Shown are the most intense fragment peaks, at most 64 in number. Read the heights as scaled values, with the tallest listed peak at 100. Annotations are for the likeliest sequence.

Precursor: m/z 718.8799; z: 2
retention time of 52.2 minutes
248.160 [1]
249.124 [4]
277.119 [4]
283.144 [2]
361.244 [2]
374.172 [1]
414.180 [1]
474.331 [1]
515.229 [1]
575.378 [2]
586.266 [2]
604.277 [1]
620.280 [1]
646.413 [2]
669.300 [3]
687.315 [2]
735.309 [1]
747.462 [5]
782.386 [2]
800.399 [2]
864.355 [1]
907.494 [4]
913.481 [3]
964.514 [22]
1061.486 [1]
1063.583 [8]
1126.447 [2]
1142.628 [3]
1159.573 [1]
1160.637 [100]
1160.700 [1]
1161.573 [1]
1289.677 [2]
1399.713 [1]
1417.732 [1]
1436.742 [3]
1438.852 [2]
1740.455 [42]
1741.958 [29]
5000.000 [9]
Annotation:
* 248.160 = y2
* 361.244 = y3
* 474.331 = y4
* 575.378 = y5
* 646.413 = y6
* 747.462 = y7
* 907.494 = y8
* 964.514 = y9
* 1063.583 = y10
* 1160.637 = y11
* 1289.677 = y12
* 277.119 = b2
* 374.172 = b3
* 1142.628 = y11-H2O
* 249.124 = a2
* 1436.742 = p
* 414.180 = internal PVGC[Carbamidomethyl]
* 515.229 = internal PVGC[Carbamidomethyl]T
* 586.266 = internal PVGC[Carbamidomethyl]TA
Likeliest peptide: FEPVGC[Carbamidomethyl]TATILTK - 99%
PTMs: carbamidomethylation on C6
Elemental formula: C64H105N15O20S
Precursor error: +5.0 ppm
Share of listed intensity explained: 61%
Bonds covered: 11 of 12
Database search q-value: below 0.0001
Residues the ladder does not order: T12-K13

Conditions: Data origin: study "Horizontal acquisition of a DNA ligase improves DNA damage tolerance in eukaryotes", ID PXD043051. Species of origin: Adineta vaga. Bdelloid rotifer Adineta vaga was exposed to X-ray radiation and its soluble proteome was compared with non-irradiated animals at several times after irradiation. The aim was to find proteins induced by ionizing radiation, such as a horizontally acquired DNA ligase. Recorded for this sample: material: whole animal soluble protein extract. The protein sample was treated with trypsin for digestion. Analysis was carried out on timsTOF Pro.